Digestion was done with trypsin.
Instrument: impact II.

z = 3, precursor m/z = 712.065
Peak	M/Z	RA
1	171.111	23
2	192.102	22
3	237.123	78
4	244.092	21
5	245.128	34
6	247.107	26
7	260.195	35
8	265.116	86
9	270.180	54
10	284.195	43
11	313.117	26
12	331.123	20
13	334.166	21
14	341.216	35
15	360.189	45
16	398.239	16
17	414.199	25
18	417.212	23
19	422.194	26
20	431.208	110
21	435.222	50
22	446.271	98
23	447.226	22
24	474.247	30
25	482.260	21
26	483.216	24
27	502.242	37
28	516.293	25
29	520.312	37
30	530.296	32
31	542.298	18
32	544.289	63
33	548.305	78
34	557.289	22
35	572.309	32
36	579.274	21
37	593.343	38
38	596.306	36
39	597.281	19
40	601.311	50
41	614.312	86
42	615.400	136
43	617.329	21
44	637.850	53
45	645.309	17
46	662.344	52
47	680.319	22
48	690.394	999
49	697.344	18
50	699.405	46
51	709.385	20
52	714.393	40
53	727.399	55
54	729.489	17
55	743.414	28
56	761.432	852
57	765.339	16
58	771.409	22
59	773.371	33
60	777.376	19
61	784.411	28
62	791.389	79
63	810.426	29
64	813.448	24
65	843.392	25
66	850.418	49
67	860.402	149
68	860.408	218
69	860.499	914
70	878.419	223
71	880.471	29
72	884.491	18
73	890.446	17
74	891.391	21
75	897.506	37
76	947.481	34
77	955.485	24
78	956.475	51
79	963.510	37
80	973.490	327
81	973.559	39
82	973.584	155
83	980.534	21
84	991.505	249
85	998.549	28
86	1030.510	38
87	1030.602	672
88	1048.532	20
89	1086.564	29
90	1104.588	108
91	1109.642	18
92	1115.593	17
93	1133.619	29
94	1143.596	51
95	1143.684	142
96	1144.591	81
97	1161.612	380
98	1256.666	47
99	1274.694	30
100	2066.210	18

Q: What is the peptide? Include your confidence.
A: YTIGLNESLLGIVAPFWLK
Confidence in the match: 0.99
Also possible: none close

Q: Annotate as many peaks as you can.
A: 690.394 = y5, 860.499 = y7, 761.432 = y6, 1030.602 = y9, 1161.612 = b11, 973.490 = b9-H2O, 991.505 = b9, 878.419 = b8, 860.408 = b8-H2O, 973.584 = y8, 1143.684 = y10, 431.208 = int PFW, 1104.588 = b10, 446.271 = y3, 265.116 = b2, 1144.591 = b11-NH3, 791.389 = b7, 548.305 = b5, 237.123 = a2, 544.289 = int PFWL, 270.180 = int GIV, 662.344 = b6, 1143.596 = b11-H2O, 435.222 = b4, 360.189 = b3-H2O, 284.195 = int IGL, 593.343 = y4, 502.242 = int APFW, 963.510 = a9, 520.312 = a5, 341.216 = int GIVA, 260.195 = y2, 245.128 = int PF, 773.371 = b7-H2O, 530.296 = b5-H2O, 1274.694 = b12, 1133.619 = a11, 1086.564 = b10-H2O, 247.107 = b2-H2O, 414.199 = int GLNE, 417.212 = b4-H2O, 171.111 = int IG, 244.092 = int NE, 331.123 = int NES, 398.239 = int IGLN

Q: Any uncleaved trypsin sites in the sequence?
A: None were missed.